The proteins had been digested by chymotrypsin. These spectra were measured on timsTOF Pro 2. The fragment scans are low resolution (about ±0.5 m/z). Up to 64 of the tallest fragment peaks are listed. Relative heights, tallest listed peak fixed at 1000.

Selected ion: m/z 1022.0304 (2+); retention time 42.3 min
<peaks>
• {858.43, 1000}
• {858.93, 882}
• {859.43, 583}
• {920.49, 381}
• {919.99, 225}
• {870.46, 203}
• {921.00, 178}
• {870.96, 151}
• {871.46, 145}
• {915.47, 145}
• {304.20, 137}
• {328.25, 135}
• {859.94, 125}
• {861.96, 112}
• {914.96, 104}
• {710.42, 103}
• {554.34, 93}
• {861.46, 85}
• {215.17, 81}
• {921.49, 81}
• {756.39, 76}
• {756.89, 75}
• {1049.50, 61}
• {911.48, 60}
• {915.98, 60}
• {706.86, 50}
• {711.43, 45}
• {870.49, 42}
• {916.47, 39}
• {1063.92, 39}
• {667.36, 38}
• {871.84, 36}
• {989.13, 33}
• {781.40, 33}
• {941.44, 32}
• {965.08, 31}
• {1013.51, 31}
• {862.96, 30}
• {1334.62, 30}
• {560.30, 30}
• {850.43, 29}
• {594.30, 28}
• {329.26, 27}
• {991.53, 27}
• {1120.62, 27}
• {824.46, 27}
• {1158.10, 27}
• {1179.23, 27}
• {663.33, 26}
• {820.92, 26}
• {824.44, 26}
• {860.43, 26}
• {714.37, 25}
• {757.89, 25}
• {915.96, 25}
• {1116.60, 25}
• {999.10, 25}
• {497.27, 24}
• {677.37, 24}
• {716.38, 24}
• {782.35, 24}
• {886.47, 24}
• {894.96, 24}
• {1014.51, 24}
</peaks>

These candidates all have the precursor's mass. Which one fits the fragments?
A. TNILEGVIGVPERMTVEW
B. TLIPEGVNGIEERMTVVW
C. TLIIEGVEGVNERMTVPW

Option B: TLIPEGVNGIEERMTVVW.

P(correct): 99%
Fragment matches:
ion	m/z
y15^2+	858.43
y7	920.49
b17^2+	919.99
b16^2+	870.46
y2	304.20
b3	328.25
y16^2+	914.96
b7	710.42
b5	554.34
b16-H2O^2+	861.46
b2	215.17
y8	1049.50
b7 13C	711.43
y11^2+	667.36
b8	824.46